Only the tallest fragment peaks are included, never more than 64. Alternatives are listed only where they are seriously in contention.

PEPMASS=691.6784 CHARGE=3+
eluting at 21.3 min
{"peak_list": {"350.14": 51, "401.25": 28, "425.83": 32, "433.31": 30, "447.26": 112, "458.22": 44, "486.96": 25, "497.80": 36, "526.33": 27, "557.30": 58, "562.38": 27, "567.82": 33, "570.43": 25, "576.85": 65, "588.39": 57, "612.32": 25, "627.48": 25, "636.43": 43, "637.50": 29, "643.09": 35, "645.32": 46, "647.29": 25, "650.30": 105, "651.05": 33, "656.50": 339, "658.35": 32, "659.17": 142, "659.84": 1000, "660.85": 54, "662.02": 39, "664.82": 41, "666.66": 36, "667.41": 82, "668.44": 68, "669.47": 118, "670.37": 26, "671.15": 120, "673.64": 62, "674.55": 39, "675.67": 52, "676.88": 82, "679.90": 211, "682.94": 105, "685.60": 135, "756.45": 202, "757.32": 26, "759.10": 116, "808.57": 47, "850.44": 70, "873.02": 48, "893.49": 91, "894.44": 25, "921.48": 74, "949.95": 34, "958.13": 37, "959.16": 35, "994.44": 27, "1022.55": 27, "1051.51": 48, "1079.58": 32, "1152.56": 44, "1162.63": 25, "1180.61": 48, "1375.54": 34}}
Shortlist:
* [TMT6plex]-EGATVYATGTHAQVED[Dehydrated]GR - good, 85%
Mods: a TMT 6/10/11-plex tag on the N-terminus and dehydration on D16; Molecular formula: C85[13C]4H138N25[15N]O31; Calculated monoisotopic mass: 2072.0126 Da; Intensity explained: 37%; Bonds covered: 10 of 17; Measured neutral mass: 2072.013 Da
Matched peaks: 447.26 y8++, 458.22 y4, 497.80 y9++, 526.33 y10++, 557.30 y5, 570.43 b4-H2O, 576.85 y11++, 588.39 b4, 612.32 y12++, 650.30 b11-H2O++, 659.17 b11++, 667.41 y6-H2O, 669.47 b5-H2O, 670.37 b5-H2O M+1, 756.45 y7, 757.32 y7 M+1, 759.10 b13++, 808.57 b14++, 850.44 b6, 873.02 b15++, 893.49 y8, 894.44 y8 M+1, 994.44 y9, 1022.55 b8, 1051.51 y10, 1079.58 b9, 1152.56 y11, 1162.63 b10-H2O, 1180.61 b10

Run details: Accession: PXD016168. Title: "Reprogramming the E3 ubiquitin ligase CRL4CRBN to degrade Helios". The material is from Homo sapiens. Recorded for this sample: run type: fraction series; strain: Jurkat; material: cells; health: T-cell acute lymphoblastic leukemia cell line; time: 4 hours; tmt channels: vehicle (DMSO) x3, ALV1 1 µM, ALV2 1 µM; fraction: 6. The proteins underwent trypsin digestion. How were the spectra acquired? On Orbitrap Fusion Lumos, using CID. Low-resolution MS/MS; allow 0.5 m/z on fragment masses.